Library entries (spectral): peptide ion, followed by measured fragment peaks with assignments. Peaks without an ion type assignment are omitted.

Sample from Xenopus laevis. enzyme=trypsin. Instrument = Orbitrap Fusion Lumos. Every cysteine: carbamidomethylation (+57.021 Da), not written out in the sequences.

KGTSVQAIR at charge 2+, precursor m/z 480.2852
#1 101.107 [6%] a1+
#2 169.097 [11%] b2-NH3+
#3 175.120 [23%] y1+
#4 186.124 [12%] b2+
#5 270.148 [10%] b3-NH3+
#6 471.282 [30%] prec-H2O++
#7 471.776 [32%] prec-NH3++
#8 487.299 [10%] y4+
#9 586.367 [17%] y5+
#10 673.403 [18%] y6+
#11 774.442 [20%] y7+
#12 831.471 [100%] y8+
Certainty: almost certain

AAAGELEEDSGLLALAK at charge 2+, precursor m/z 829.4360
#1 115.087 [21%] a2+
#2 129.064 [21%] int AG
#3 129.102 [35%] y1-H2O+
#4 143.082 [75%] b2+
#5 214.119 [22%] b3+
#6 218.150 [40%] y2+
#7 258.111 [52%] int AGE
#8 331.234 [46%] y3+
#9 372.186 [34%] a5+
#10 400.182 [40%] b5+
#11 402.268 [38%] y4+
#12 772.491 [39%] y8+
#13 887.518 [41%] y9+
#14 1016.563 [100%] y10+
#15 1145.602 [96%] y11+
#16 1258.686 [62%] y12+
Certainty: almost certain